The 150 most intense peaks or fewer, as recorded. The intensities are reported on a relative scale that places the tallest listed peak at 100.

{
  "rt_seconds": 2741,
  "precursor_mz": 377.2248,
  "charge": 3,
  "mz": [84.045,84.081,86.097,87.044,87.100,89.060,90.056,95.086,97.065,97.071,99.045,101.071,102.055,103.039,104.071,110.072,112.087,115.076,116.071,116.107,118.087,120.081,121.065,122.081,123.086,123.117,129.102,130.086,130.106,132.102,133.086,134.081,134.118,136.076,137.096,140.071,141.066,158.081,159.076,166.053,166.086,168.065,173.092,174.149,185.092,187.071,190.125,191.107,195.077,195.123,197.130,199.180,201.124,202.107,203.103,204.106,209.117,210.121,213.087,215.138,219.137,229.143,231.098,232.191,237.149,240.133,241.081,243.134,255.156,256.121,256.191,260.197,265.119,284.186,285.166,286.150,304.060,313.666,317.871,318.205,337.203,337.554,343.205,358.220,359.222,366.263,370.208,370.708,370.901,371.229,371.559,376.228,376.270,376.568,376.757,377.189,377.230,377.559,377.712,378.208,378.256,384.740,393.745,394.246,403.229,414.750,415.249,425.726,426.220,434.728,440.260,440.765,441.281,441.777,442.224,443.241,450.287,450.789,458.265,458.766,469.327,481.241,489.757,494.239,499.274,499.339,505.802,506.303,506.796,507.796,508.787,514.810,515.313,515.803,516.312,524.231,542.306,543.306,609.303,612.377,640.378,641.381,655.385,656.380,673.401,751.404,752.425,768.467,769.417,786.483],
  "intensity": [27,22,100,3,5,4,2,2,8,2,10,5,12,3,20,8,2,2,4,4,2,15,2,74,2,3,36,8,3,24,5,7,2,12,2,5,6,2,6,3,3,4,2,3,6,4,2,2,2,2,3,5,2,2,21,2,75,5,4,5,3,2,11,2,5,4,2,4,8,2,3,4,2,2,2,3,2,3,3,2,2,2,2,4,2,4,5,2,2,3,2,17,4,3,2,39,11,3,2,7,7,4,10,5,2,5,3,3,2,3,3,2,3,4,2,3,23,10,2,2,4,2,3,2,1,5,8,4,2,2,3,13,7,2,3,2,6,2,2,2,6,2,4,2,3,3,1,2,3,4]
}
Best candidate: TELIRQEKL
P(correct): 99%
Other possibilities: -
Modified residues: none | Molecular formula: C49H88N14O16 | Theoretical neutral mass: 1128.6503 Da | Matched intensity: 36% | Bond coverage: 7 of 8 | Protein match: Spectrin beta chain, non-erythrocytic 2 (SPTBN2, O15020) | Species: Homo sapiens
Assigned peaks:
132.102: y(1)
260.197: y(2)
195.123: y(3)^2
673.401: y(5)
337.203: y(5)^2
786.483: y(6)
393.745: y(6)^2
450.287: y(7)^2
514.810: y(8)^2
231.098: b(2)
371.229: y(3)-H2O
655.385: y(5)-H2O
768.467: y(6)-H2O
384.740: y(6)-H2O^2
441.281: y(7)-H2O^2
441.777: y(7)-NH3^2
505.802: y(8)-H2O^2
213.087: b(2)-H2O
203.103: a(2)
542.306: internal RQEK
84.045: imm E-H2O
84.081: imm K-NH3
86.097: imm L/I
101.071: imm Q
102.055: imm E
112.087: imm R-NH3
87.100: imm L/I iso1
204.106: a(2) iso1
394.246: y(6)^2 iso1
450.789: y(7)^2 iso1
506.303: y(8)-H2O^2 iso1
515.313: y(8)^2 iso1
543.306: internal RQEK iso1

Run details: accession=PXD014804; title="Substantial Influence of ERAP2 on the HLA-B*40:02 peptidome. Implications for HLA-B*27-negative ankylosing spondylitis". The biological material was derived from Homo sapiens. The sample: strain: HMy2.C1R transfected with HLA-B*40:02; material: B lymphoblastoid cells; extract: HLA class I-bound peptides (W6/32 immunoaffinity, acid elution). The experiment did not involve protease digestion of the sample. Spectra were acquired by HCD fragmentation; the instrument was Q Exactive.